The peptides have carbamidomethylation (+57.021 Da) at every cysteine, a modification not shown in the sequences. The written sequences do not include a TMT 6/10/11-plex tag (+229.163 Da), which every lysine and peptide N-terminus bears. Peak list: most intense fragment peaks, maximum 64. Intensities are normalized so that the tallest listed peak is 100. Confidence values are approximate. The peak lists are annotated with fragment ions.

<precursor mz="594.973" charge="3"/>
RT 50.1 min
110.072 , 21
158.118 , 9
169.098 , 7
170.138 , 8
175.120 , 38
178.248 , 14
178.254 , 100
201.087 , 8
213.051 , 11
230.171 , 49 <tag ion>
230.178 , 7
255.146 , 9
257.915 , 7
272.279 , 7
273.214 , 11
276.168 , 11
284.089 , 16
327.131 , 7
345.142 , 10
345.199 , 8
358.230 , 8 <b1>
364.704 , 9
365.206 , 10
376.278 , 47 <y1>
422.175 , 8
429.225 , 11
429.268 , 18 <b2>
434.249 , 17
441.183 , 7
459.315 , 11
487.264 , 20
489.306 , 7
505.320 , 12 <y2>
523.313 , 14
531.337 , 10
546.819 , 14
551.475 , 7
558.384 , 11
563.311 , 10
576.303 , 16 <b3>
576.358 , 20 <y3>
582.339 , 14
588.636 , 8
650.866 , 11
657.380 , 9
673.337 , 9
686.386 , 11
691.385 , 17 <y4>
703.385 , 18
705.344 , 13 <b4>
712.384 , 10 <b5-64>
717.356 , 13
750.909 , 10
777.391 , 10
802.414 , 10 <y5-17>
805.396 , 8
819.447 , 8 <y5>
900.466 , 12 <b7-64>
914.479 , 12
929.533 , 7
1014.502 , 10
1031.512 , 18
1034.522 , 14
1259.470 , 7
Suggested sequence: QAM(+15.99)EASTQDAEK (very strong)
Molecular formula: C67[13C]8H125N17[15N]2O28S | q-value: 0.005 | Protein: Methyl-accepting chemotaxis sensory transducer (Dhaf_2177, B8FSK0) | Taxon: Desulfitobacterium hafniense | Precursor neutral mass: 1781.897 Da | Specificity: one end was not made by the enzyme

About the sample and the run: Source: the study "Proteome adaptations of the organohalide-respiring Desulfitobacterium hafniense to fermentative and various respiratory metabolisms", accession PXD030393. This one is from Desulfitobacterium hafniense DCB-2. The protein sample was treated with trypsin for digestion. Run on Orbitrap Fusion Lumos, fragmented with HCD.